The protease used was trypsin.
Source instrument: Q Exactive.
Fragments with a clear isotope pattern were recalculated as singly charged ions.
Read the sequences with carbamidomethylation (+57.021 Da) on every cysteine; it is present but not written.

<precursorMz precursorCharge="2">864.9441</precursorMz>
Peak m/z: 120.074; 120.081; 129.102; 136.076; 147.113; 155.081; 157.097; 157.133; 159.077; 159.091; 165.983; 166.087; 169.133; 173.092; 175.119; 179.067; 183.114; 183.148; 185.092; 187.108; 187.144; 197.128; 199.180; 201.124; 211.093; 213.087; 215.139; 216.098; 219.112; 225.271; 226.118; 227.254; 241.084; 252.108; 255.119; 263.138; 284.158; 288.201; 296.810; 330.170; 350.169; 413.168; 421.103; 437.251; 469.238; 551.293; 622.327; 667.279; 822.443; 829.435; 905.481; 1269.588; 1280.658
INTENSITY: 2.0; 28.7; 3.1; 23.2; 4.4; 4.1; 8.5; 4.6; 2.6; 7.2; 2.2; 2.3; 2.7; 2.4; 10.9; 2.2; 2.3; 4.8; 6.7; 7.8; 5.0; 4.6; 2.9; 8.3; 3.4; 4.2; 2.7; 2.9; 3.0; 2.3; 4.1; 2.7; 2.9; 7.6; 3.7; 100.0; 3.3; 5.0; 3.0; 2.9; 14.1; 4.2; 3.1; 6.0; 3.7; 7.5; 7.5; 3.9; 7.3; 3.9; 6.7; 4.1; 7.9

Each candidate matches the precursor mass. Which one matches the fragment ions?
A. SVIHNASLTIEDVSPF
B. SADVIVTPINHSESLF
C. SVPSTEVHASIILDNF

Option A, SVIHNASLTIEDVSPF. b and y ions matched in the spectrum: 9 for A, 3 for B and 3 for C.

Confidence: secure
What each peak is:
y1: 166.087
y2: 263.138
y3: 350.169
b2: 187.108
b4: 437.251
b5: 551.293
b6: 622.327
b8: 822.443
b12: 1280.658
b9-H2O: 905.481
int SP-CO: 157.097
int AS: 159.077
int SL-H2O: 183.114
int SP: 185.092
int LT-CO: 187.144
int LT-H2O: 197.128
int SL: 201.124
int LT: 215.139
int HN: 252.108
int VSP: 284.158
F immonium: 120.081